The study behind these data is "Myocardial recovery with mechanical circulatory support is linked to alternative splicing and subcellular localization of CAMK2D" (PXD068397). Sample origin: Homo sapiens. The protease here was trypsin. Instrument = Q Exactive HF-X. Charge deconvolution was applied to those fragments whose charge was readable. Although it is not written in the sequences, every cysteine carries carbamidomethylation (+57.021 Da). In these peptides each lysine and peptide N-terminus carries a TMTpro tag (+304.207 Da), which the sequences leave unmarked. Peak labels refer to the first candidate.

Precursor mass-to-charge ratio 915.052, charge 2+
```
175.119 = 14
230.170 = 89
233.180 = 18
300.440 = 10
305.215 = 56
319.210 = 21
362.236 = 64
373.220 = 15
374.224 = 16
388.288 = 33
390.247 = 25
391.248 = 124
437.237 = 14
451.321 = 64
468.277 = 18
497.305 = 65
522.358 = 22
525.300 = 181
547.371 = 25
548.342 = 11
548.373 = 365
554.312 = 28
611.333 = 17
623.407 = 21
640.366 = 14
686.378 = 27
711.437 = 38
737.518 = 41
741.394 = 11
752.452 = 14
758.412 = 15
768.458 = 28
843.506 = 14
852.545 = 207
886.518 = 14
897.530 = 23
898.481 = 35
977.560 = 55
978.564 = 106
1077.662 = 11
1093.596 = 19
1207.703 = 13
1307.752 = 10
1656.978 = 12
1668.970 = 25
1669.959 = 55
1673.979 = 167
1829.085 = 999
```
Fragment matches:
451.32	y1 +K
522.36	y2 +A
623.41	y3 +T
752.45	y4 +E
977.56	y6 +PQ
737.52	b1 +K
852.55	b2 +D
1077.66	b4 +PQ
1307.75	b6 +ET
305.22	whole tag
Likeliest peptide: KDPQETAK
Confidence: 0.90
Other contenders: -
Cleavages seen: 6 of 7 | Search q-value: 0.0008 | Protein match: Major vault protein (MVP, Q14764) | Residues: 553-560 | Species: Homo sapiens | Neutral mass: 1828.089 Da